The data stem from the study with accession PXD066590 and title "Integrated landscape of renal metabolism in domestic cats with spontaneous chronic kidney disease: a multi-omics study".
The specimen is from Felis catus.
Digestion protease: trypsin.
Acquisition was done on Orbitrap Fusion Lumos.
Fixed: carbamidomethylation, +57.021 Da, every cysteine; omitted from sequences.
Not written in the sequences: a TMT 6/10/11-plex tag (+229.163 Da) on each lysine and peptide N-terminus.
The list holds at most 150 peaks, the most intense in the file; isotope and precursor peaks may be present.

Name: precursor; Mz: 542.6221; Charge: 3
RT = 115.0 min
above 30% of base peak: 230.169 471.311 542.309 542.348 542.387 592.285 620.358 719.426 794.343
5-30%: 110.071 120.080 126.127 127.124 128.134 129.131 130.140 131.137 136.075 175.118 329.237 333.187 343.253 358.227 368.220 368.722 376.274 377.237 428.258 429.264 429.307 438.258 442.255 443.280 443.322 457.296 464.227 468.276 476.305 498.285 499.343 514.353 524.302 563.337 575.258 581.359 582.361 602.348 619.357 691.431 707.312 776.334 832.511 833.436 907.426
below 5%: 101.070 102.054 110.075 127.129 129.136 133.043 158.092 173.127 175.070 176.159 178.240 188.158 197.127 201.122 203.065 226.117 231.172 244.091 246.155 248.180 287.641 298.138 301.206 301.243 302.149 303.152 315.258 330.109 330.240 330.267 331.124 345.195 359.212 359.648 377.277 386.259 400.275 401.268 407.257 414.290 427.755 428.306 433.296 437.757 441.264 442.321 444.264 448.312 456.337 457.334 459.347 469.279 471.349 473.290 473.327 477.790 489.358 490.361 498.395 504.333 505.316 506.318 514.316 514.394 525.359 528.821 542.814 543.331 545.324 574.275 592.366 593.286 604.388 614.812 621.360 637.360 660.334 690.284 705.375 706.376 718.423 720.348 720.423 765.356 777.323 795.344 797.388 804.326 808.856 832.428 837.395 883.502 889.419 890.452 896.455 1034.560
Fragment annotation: 175.118 y1 +R, 246.155 y2 +A, 333.187 y3 +S, 464.227 y4 +M, 592.285 y5 +Q, 707.312 y6 +D, 794.343 y7 +S, 907.426 y8 +L, 377.237 b1 +F, 476.305 b2 +V, 563.337 b3 +S, 620.358 b4 +G, 719.426 b5 +V, 832.511 b6 +L, 1034.560 b8 +SD, 158.092 y1-NH3, 574.275 y5-H2O, 575.258 y5-NH3, 287.641 y5-H2O++, 690.284 y6-NH3, 776.334 y7-H2O, 777.323 y7-NH3, 889.419 y8-H2O, 545.324 b3-H2O, 602.348 b4-H2O, 448.312 a2, 592.366 a4, 691.431 a5, 173.127 internal LS-CO, 175.070 internal SD-CO, 201.122 internal LS, 203.065 internal SD, 244.091 internal DQ, 331.124 internal SDQ, 101.070 Imm-Q, 120.080 Imm-F, 230.169 cleaved tag, 126.127 reporter, 127.124 reporter, 127.129 reporter, 128.134 reporter, 129.131 reporter, 129.136 reporter, 130.140 reporter, 131.137 reporter, 231.172 cleaved tag M+1, 593.286 y5 M+1, 621.360 b4 M+1, 795.344 y7 M+1
Top candidate: FVSGVLSDQMSAR [very strong, 99%]
Modifications: only the fixed ones | Chemical formula: C67[13C]4H117N18[15N]O22S | Calculated mass: 1624.8446 Da | Backbone bonds with an ion: 12 of 12 | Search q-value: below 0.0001 | Order not shown by the fragments: none